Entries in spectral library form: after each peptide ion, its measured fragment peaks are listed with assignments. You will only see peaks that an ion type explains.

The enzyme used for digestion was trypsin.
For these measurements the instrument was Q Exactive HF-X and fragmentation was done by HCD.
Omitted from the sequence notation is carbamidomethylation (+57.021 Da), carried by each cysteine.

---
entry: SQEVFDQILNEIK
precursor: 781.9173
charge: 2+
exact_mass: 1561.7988
mzs: [1347.734,1218.687,1119.618,972.549,857.523,840.492,729.461,616.374,503.292,470.268,444.214,427.189,391.165,389.245,371.233,357.181,345.145,328.119,260.201,244.098,242.153,229.121,216.101,201.126,199.074,147.115,130.088,129.104,120.083]
intensities: [0.30,0.27,0.76,0.32,0.12,0.05,0.12,0.24,0.36,0.06,0.18,0.08,0.08,0.06,0.06,0.12,0.93,0.16,0.11,0.06,0.08,0.17,1.00,0.26,0.12,0.17,0.07,0.08,0.29]
ion: ["y11","y10","y9","y8","y7","y7-NH3","y6","y5","y4","int DQIL","b4","b4-NH3","int FDQ","y3","y3-H2O","int QEV","b3","b3-NH3","y2","int DQ","int QI","int EV","b2","int EV-CO","b2-NH3","y1","y1-NH3","y1-H2O","immonium F"]
Estimated confidence: almost certain, 99%

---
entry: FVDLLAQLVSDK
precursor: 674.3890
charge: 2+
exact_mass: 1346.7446
mzs: [1200.694,1101.630,1084.597,986.602,873.518,760.429,689.391,672.365,671.377,665.378,588.350,561.334,475.257,448.248,447.268,430.237,413.245,412.261,362.175,349.176,342.207,328.191,313.191,262.145,247.147,242.153,229.121,219.152,215.105,201.126,200.107,147.115,130.088,129.104,120.083,101.073]
intensities: [0.05,0.55,0.03,0.14,0.35,0.53,0.14,0.03,0.02,0.02,0.03,0.14,0.12,0.15,0.10,0.04,0.04,0.03,0.62,0.25,0.12,0.06,0.09,0.04,0.33,0.03,0.14,1.00,0.04,0.12,0.02,0.11,0.04,0.10,0.84,0.02]
ion: ["y11","y10","y10-NH3","y9","y8","y7","y6","y6-NH3","y6-H2O","p-H2O++","b5","y5","b4","y4","a4","y4-H2O","int DLLA","int AQLV","b3","y3","int DLL","int VDL","int LAQ","y2","b2","int QL","int DL","a2","int VD","int DL-CO","int AQ","y1","y1-NH3","y1-H2O","immonium F","immonium Q"]
Estimated confidence: almost certain, 99%